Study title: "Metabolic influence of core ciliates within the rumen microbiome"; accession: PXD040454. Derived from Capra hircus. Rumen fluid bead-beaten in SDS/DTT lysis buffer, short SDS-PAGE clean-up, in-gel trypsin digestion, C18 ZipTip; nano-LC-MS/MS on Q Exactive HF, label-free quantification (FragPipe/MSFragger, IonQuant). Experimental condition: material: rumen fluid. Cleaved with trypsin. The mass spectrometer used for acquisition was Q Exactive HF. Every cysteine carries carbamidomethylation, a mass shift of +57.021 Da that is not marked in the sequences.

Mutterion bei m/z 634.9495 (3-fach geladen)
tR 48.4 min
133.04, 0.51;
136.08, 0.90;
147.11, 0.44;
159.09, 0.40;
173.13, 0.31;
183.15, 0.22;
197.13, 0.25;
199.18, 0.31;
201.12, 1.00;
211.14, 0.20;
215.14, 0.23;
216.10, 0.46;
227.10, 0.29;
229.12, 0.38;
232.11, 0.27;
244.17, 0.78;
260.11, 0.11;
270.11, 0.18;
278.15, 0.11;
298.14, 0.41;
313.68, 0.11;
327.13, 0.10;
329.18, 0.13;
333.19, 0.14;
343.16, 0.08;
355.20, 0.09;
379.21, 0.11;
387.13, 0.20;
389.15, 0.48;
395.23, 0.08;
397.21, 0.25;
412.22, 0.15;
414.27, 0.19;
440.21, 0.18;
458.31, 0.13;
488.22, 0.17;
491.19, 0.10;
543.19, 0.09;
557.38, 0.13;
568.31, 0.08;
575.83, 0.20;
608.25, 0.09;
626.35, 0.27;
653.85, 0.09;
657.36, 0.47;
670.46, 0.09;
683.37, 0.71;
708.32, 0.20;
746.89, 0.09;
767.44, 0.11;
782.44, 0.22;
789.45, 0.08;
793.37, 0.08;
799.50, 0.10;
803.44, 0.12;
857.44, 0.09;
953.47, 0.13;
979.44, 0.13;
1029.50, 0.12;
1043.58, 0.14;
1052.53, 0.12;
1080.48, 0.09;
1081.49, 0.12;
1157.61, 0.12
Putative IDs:
#1 DICVPECSCVGPDGLPK 99%
Modifications: only the fixed ones
Chemical formula: C78H127N21O28S3
Bond coverage: 10 of 16
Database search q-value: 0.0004
Protein: Mucin 5B, oligomeric mucus/gel-forming (A0A8C2PP52)
Protein's organism: Capra hircus
Measured neutral mass: 1901.827 Da
Stretches of unproven order: D1-I2, P5-C7, S8-C9, P12-D13, G14-L15
Peak assignments:
133.04 → imm. C(cam)
147.11 → y1
201.12 → a2
229.12 → b2
244.17 → y2
270.11 → GPD internal
313.68 → y6^2+
327.13 → GPDG internal
387.13 → PEC internal
389.15 → b3
414.27 → y4
488.22 → b4
626.35 → y6
683.37 → y7
708.32 → y13^2+
782.44 → y8
1029.50 → y10